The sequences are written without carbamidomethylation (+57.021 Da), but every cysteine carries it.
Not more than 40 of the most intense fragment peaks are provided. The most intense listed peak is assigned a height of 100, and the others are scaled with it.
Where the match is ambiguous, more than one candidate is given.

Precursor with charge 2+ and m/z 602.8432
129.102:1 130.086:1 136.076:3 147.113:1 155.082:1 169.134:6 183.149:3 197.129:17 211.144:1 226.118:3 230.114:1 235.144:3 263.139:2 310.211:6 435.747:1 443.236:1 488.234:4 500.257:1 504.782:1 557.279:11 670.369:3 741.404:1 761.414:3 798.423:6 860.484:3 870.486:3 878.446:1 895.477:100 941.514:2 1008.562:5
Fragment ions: y5+ = 443.236; y6+ = 500.257; y7+ = 557.279; y8+ = 670.369; y9+ = 741.404; y10+ = 798.423; y11+ = 895.477; y12+ = 1008.562; y12++ = 504.782; b2+ = 197.129; b3+ = 310.211; y11-NH3+ = 878.446; a2+ = 169.134; int PG = 155.082; int PI-CO = 183.149; int PI = 211.144; int PGA = 226.118
Suggested sequence: VPIPGAIGGPGGGR (confidence 99%)
Theoretical neutral mass: 1203.6724 Da
Matched intensity: 86%
From protein: Sm protein B (LOC118273054, A0A2H1VQ91)
Residues: 95-108
Taxon: Spodoptera frugiperda

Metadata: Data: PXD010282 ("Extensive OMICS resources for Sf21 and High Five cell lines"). Organisms in this study: Spodoptera frugiperda and Trichoplusia ni. Enzyme used for proteolysis: trypsin. Fragment m/z values are singly charged equivalents where a charge could be assigned, and as recorded otherwise.